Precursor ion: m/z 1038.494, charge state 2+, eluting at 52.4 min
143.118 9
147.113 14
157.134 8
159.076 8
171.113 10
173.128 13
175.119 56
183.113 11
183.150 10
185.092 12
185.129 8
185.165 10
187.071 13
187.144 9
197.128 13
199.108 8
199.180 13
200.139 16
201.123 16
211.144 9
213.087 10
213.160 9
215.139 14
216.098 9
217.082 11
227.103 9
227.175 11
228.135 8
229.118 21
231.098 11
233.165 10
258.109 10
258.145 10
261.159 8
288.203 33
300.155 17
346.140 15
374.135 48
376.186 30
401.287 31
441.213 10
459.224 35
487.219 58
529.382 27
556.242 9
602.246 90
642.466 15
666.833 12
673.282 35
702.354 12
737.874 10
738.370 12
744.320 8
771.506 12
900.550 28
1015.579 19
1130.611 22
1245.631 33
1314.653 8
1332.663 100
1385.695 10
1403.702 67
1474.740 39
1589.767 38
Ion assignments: 159.08 (internal AS); 175.12 (y_1+); 187.07 (internal DA); 199.18 (internal II-CO); 201.12 (internal LD-CO); 227.18 (internal II); 229.12 (internal LD); 233.17 (internal FL-CO); 258.11 (internal DAA); 261.16 (internal FL); 288.20 (y_2+); 300.16 (internal LDA); 346.14 (a_3+); 374.14 (b_3+); 376.19 (internal DFL); 401.29 (y_3+); 459.22 (a_4+); 487.22 (b_4+); 529.38 (y_4+); 602.25 (b_5+); 642.47 (y_5+); 666.83 (y_11++); 673.28 (b_6+); 702.35 (y_12++); 737.87 (y_13++); 738.37 (y_13++ 13C); 744.32 (b_7+); 771.51 (y_6+); 900.55 (y_7+); 1015.58 (y_8+); 1130.61 (y_9+); 1245.63 (y_10+); 1314.65 (y_11-H2O+); 1332.66 (y_11+); 1385.70 (y_12-H2O+); 1403.70 (y_12+); 1474.74 (y_13+); 1589.77 (y_14+)
Rank 1: [-17.0265]-QDFLDAASDDDEEIKIIR
Assignment confidence: near certain, 99%
Chemical formula: C89H138N22O35 | Theoretical neutral mass: 2074.9695 Da | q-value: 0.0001 | Organism: Roseburia intestinalis | Precursor neutral mass: 2074.973 Da

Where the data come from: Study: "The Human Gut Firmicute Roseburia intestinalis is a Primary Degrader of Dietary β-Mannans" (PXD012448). Organism(s): Roseburia intestinalis L1-82. Sample details: strain: L1-82; genome: PRJNA30005; medium: YCFA with 0.5% glucose; time: mid-exponential phase. Enzyme used for proteolysis: trypsin. Spectra were recorded on Q Exactive using HCD fragmentation.